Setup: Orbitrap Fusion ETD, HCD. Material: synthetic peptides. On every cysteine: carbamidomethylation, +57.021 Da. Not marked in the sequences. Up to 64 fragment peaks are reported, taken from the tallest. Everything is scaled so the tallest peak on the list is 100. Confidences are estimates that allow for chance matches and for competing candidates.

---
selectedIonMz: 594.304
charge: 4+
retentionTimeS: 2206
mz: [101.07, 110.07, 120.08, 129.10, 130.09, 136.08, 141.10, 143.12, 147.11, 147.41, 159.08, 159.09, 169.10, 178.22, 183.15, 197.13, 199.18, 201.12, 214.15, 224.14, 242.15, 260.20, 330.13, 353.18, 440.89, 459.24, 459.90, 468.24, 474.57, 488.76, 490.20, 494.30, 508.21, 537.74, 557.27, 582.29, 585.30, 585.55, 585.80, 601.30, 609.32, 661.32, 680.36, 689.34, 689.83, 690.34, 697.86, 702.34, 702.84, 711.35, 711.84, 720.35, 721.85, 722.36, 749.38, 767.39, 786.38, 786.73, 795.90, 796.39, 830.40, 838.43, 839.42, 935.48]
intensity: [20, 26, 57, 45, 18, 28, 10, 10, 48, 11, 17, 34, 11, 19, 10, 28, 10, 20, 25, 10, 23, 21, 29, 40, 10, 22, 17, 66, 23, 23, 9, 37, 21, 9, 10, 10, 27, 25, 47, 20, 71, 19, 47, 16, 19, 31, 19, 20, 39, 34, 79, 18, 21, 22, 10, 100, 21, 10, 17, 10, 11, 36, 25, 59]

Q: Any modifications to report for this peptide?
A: Nope.

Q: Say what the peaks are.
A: 101.07 (a(1)), 110.07 (immonium H), 120.08 (immonium F), 129.10 (y(1)-H2O), 130.09 (y(1)-NH3), 141.10 (int(PA-CO)), 147.11 (y(1)), 159.08 (int(GT)), 159.09 (immonium W), 169.10 (int(PA)), 214.15 (a(2)), 224.14 (b(2)-H2O), 242.15 (b(2)), 260.20 (y(2)), 353.18 (b(3)-NH3), 459.24 (y(9)-H2O++), 468.24 (y(9)++), 494.30 (y(4)), 508.21 (int(PDHGT)), 601.30 (b(5)-NH3), 609.32 (y(5)), 661.32 (b(11)-NH3++), 680.36 (y(6)), 711.35 (b(12)-H2O++), 711.84 (b(12)-NH3++), 720.35 (b(12)++), 721.85 (y(14)++), 722.36 (y(14)++ isotope), 749.38 (y(20)+++), 767.39 (y(7)), 838.43 (y(8)), 839.42 (y(8) isotope), 935.48 (y(9))

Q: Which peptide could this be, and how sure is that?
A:
1. QLQFTKWPDHGTPASADSFIK	0.99

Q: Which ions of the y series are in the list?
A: y1, y2, y4, y5, y6, y7, y8, y9, y14 and y20.